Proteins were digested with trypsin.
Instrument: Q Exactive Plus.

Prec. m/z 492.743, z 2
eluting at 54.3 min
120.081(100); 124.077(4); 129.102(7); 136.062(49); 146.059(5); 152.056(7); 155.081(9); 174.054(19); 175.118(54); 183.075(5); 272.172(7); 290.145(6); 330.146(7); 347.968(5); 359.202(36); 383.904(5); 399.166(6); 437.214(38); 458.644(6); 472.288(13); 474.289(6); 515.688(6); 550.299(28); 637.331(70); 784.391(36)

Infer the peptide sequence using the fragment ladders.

The uncharged mass of the precursor at m/z 492.743 (2+) is 983.471 Da.

In the y series, reading runs from the C-terminus and begins at water plus a proton (19.018):
y1 175.118: +156.100 = R
y2 290.145: +115.027 = D
y3 437.214: +147.069 = F
y4 550.299: +113.085 = L/I
y5 637.331: +87.032 = S
y6 784.391: +147.060 = F
Mass difference, last y ion to MH+: 200.09 = a gap consistent with A + E

Sequence with mass gaps: [200.09 Da]FSLFDR. Mass does not tell L from I, so L stands for either.

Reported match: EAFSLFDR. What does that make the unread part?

EA accounts for the 200.09 gap (calc. 200.080).
Whole peptide: calculated 983.471 Da, measured 983.471.

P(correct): 99%
Fragment matches:
m/z 120.08: immonium F
m/z 175.12: y1
m/z 183.08: b2-H2O
m/z 290.15: y2
m/z 330.15: b3-H2O
m/z 437.21: y3
m/z 550.30: y4
m/z 637.33: y5
m/z 784.39: y6